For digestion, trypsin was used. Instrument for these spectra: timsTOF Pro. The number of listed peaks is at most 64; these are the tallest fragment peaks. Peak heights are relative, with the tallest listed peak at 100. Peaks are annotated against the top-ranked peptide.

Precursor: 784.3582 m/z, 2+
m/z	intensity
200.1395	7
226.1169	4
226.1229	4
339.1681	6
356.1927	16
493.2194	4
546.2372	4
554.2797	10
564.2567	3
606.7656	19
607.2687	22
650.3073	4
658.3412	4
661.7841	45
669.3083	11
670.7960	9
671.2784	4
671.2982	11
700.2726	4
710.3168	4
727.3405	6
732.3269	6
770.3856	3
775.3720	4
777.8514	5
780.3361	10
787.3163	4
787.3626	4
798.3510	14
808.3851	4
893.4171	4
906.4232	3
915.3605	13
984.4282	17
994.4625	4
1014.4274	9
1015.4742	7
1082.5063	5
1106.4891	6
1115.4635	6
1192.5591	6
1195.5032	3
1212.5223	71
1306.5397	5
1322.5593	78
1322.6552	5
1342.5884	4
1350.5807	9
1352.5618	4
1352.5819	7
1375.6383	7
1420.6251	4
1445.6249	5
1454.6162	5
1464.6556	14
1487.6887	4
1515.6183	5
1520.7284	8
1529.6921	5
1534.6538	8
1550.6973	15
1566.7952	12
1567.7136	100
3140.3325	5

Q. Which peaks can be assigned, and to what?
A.
  554.2797 y4
  669.3083 y5
  798.3510 y6
  984.4282 y7
  1115.4635 y8
  1212.5223 y9
  606.7656 y9^2+
  670.7960 y10^2+
  727.3405 y11^2+
  356.1927 b3
  1014.4274 b8
  780.3361 y6-18
  1195.5032 y9-17
  1322.5593 y10-18
  661.7841 y10-18^2+
  339.1681 b3-17
  200.1395 a2
  1567.7136 parent
  226.1169 internal QP
  607.2687 y9^2+ 13C
  671.2982 y10^2+ 13C

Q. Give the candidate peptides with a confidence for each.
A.
* NIQPMWEDQHNR [secure]

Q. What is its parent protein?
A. Translation initiation factor eIF-4E (B2ZF84), residues 141 to 152; number of other genes with the same peptide: 3.

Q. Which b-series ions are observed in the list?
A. b3 and b8.

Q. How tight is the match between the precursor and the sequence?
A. By calculation the m/z is 784.3572, which means an error of +1.3 ppm.

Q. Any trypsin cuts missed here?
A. Zero missed sites.